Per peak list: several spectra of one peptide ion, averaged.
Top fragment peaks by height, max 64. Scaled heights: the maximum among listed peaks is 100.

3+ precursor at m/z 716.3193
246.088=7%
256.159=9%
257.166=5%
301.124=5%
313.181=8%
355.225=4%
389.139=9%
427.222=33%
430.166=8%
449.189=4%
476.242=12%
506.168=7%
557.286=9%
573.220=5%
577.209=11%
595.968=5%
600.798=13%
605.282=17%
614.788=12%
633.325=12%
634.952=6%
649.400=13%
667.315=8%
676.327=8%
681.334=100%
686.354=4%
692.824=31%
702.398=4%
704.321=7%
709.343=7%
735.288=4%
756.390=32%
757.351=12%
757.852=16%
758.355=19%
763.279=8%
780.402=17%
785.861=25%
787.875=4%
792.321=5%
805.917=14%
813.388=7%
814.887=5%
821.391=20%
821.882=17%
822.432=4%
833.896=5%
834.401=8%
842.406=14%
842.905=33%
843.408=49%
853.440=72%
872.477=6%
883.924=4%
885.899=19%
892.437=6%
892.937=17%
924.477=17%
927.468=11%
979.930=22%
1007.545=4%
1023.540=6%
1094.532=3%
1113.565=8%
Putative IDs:
  GMGMEAWGVDDAFVPQHGSR	99%
Modifications: none
Explained intensity: 36%
Peak labels: 681.334 y6; 692.824 y13^2; 785.861 y14^2; 979.930 y18^2; 821.391 y15^2; 885.899 y16^2; 821.882 y15^2 13C; 780.402 y7; 614.788 y11^2; 577.209 b6; 927.468 y8; 389.139 GMEA internal; 763.279 b7; 246.088 b3; 506.168 b5; 735.288 a7

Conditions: The sample derives from Zea mays. Fragmentation technique: CID.